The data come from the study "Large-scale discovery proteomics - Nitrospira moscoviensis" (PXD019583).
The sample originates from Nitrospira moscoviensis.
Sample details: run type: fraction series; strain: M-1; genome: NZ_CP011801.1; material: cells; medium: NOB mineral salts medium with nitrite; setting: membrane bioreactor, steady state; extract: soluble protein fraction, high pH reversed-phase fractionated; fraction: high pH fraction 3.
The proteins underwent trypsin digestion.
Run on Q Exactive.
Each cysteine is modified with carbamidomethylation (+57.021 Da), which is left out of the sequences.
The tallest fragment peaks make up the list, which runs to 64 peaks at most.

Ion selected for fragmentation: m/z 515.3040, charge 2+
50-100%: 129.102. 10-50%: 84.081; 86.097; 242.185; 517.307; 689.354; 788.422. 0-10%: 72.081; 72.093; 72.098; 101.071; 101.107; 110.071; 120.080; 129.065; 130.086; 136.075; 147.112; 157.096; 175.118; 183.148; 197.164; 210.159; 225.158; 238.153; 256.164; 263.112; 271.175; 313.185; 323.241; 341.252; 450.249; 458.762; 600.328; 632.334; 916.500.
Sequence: LKVGDGATIR
Confidence: very strong, 99%
Mods: none; Chemical formula: C44H80N14O14; Monoisotopic mass: 1028.5978 Da; Error: -4.3 ppm; Explained intensity: 89%; Bond coverage: 6 of 9; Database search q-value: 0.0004; Protein: HEAT repeat domain-containing protein (NITMOv2_4495, A0A0K2GJ17); Location: 67-76; Precursor neutral mass: 1028.593 Da
Fragment matches:
  129.102 int(VG-CO)
  788.422 y(8)
  689.354 y(7)
  517.307 y(5)
  84.081 Imm-K-NH3
  242.185 b(2)
  86.097 Imm-L/I
  458.762 y(9)^2
  175.118 y(1)
  341.252 b(3)
  72.081 Imm-V
  632.334 y(6)
  225.158 b(2)-NH3
  101.071 int(GA-CO)
  323.241 b(3)-H2O
  450.249 y(9)-NH3^2
  129.065 int(GA)
  271.175 y(2)-NH3
  101.107 Imm-K
  157.096 int(VG)